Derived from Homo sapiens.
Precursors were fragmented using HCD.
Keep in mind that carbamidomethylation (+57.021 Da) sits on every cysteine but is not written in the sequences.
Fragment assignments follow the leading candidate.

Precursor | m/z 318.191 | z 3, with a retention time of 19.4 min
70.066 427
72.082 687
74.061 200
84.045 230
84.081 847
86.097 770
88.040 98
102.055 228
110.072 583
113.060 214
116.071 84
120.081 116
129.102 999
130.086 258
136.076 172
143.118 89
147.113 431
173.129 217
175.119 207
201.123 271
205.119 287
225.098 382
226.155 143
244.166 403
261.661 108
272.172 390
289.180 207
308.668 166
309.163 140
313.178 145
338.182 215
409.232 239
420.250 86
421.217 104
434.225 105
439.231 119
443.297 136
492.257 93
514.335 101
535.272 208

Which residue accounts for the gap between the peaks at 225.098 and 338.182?
Here the gap is 113.084, a match for leucine or isoleucine (L/I) with its residue mass of 113.084.

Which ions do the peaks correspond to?
ion	m/z
y1-H2O	129.102
imm. K-NH3	84.081
imm. L/I	86.097
imm. H	110.072
y1	147.113
imm. P	70.066
y2	244.166
b2	225.098
y1-NH3	130.086
b3	338.182
y8(3+)	289.180
y1(2+)	74.061
y2-H2O	226.155
y4	443.297
b4	439.231
b4-H2O	421.217
y5	514.335
b5-H2O	492.257

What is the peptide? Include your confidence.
{"SHLTAAKPK": "very high"}